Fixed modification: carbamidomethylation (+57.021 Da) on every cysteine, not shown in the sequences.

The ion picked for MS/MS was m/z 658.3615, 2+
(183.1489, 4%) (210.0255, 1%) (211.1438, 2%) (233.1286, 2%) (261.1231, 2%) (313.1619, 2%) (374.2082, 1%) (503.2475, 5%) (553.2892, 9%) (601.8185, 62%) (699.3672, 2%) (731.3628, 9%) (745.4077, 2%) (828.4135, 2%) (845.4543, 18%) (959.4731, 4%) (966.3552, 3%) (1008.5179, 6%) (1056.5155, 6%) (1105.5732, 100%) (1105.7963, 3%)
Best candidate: LPPYLEVELDK
Assignment confidence: 0.90
Formula: C62H98N12O19 | Monoisotopic mass: 1314.7071 Da | Source protein: Small ribosomal subunit protein uS4 (rpsD, A0AAI8ZIR8) | Protein's organism: Clavibacter nebraskensis | Stretches of unproven order: L5-K11
Identified fragments: 183.1489 is a2; 211.1438 is b2; 233.1286 is int PY-28; 261.1231 is int PY; 374.2082 is int PYL; 503.2475 is int PYLE; 553.2892 is y9^2+; 601.8185 is y10^2+; 699.3672 is int PPYLEV; 731.3628 is int PYLEVE; 845.4543 is y7; 1008.5179 is y8; 1105.5732 is y9

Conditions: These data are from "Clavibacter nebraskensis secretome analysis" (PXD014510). Sample from Clavibacter nebraskensis NCPPB 2581. Sample conditions: material: bacterial secretome; strain: DOAB232 (weakly aggressive); medium: tomato xylem sap (non-host). The peptides come from proteins digested with trypsin. Data acquired on Q Exactive.